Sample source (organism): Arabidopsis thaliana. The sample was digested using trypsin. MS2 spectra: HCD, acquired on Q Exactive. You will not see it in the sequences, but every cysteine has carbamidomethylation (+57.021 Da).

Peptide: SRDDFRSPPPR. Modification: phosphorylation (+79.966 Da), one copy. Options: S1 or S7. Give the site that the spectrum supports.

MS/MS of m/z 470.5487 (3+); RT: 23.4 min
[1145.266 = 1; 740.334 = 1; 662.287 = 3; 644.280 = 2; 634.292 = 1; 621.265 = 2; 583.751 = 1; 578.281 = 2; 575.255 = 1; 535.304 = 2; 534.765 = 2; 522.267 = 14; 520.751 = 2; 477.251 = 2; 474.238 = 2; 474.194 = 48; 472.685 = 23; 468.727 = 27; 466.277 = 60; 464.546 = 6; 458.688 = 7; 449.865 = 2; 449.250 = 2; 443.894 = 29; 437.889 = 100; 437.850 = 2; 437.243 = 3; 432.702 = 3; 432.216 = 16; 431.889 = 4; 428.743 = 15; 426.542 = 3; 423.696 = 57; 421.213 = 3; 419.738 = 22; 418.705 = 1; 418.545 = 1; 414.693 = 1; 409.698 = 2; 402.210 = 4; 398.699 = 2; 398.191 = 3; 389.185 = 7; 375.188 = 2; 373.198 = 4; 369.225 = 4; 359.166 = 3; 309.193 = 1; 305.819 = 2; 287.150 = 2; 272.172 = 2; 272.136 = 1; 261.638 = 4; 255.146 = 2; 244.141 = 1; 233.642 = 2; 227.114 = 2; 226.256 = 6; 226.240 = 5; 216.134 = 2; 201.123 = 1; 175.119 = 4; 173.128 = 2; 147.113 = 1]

The peptide is SRDDFRS(+79.97)PPPR, with the modification on S7. Agreement with b6^2 at 389.185, y7^2 at 468.727 and b4 at 474.194 is found for S7 but not for S1.

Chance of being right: 99%
Peak labels: y1 at 175.119; b2-17 at 227.114; y4^2 at 233.642; b2 at 244.141; y2-17 at 255.146; internal RD at 272.136; y2 at 272.172; b3 at 359.166; y3 at 369.225; b6^2 at 389.185; y7-98^2 at 419.738; b7-98^2 at 423.696; precursor-98^3 at 437.889; y4-17 at 449.250; precursor-18^3 at 464.546; y4 at 466.277; y7^2 at 468.727; b7^2 at 472.685; b4 at 474.194; y8-98^2 at 477.251; b9-98^2 at 520.751; y9-98^2 at 534.765; y5-98 at 535.304; y9^2 at 583.751; b5 at 621.265